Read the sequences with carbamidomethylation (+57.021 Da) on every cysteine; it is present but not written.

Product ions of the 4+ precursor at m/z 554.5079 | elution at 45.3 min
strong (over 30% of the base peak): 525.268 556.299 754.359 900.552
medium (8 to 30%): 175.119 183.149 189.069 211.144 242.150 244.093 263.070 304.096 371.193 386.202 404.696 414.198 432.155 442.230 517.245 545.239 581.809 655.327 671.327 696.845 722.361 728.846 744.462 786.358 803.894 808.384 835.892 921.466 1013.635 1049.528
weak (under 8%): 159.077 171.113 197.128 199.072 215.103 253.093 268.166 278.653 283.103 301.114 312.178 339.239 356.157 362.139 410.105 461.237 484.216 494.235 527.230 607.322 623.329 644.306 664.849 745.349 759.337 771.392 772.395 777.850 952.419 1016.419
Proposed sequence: MGDAGLVDM[Oxidation]M[Oxidation]LGALHDPFHR (secure)
Chemical formula: C94H147N27O29S3 | Monoisotopic mass: 2214.0020 Da | Precursor error: +0.2 ppm | Share of listed intensity explained: 73% | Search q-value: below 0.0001 | Protein: Beta-ketothiolase BktB (bktB, Q0KBP1) | Organism: Cupriavidus necator | Measured neutral mass: 2214.002 Da
Fragment ions: 175.119: y1, 312.178: y2, 556.299: y4, 278.653: y4²⁺, 671.327: y5, 808.384: y6, 404.696: y6²⁺, 921.466: y7, 461.237: y7²⁺, 1049.528: y9, 525.268: y9²⁺, 581.809: y10²⁺, 655.327: y11²⁺, 728.846: y12²⁺, 786.358: y13²⁺, 835.892: y14²⁺, 189.069: b2, 304.096: b3, 432.155: b5, 545.239: b6, 644.306: b7, 759.337: b8, 952.419: b18²⁺, 623.329: y11-CH4SO²⁺, 696.845: y12-CH4SO²⁺, 754.359: y13-CH4SO²⁺, 777.850: y13-NH3²⁺, 803.894: y14-CH4SO²⁺, 527.230: b6-H2O, 517.245: a6, 171.113: int. GL, 215.103: int. VD, 242.150: int. AGL, 244.093: int. GDA, 253.093: int. HD, 263.070: int. DM[Oxidation], 301.114: int. GDAG, 362.139: int. VDM[Oxidation], 410.105: int. DM[Oxidation]M[Oxidation]

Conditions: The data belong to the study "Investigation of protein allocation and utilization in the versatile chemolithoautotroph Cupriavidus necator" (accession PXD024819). The sample was sourced from Cupriavidus necator H16. The sample: strain: H16 (DSM 428); genome: GCA_000009285.2; material: whole cells; setting: chemostat steady state; medium: minimal medium, ammonium limitation (fructose carbon source); dilution rate: 0.25 per hour. The sample was digested using trypsin. Note that the data were acquired on Q Exactive HF with HCD fragmentation.